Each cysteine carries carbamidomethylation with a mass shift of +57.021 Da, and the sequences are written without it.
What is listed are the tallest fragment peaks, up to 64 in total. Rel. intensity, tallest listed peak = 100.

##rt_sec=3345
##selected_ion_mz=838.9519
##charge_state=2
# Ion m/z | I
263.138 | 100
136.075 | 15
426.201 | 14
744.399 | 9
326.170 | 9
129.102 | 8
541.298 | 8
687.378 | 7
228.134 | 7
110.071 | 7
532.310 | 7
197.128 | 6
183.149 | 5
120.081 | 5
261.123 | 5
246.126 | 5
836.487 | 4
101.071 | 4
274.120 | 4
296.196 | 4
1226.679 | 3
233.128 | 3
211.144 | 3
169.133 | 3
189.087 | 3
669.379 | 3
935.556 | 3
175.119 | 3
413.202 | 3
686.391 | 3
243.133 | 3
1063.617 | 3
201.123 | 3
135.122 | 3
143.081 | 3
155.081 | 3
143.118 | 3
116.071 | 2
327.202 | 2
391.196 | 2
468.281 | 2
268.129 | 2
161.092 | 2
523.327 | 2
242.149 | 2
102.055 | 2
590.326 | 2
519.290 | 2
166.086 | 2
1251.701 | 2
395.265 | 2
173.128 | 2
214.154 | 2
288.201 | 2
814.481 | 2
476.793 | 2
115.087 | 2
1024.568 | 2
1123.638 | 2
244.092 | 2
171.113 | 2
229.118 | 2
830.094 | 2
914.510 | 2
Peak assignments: [(101.071, "immonium Q"), (120.081, "immonium F"), (136.075, "immonium Y"), (161.092, "a2"), (166.086, "y1"), (169.133, "internal PV-CO"), (183.149, "internal PL-CO"), (189.087, "b2"), (197.128, "internal PV"), (201.123, "internal LD-CO"), (211.144, "internal PL"), (228.134, "internal VQ"), (229.118, "internal LD"), (233.128, "internal YP-CO"), (261.123, "internal YP"), (263.138, "y2"), (268.129, "b3-H2O"), (296.196, "internal PVV"), (326.170, "internal PLD"), (327.202, "internal VVQ"), (391.196, "internal VQY"), (395.265, "internal PVVV"), (413.202, "internal PLDS"), (426.201, "y3"), (523.327, "internal PVVVQ"), (541.298, "internal PLDSK"), (686.391, "internal PVVVQY"), (687.378, "y12-H2O^2"), (1024.568, "b10"), (1123.638, "b11"), (1251.701, "b12")]
Candidate peptides:
1) STPLDSKPVVVQYPF (50%)

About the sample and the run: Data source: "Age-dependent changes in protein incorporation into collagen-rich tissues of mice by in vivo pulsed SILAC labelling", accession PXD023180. This one is from Mus musculus. Experimental condition: treatment: pulsed SILAC heavy lysine diet. The protease used was trypsin. Fragmentation was done with HCD.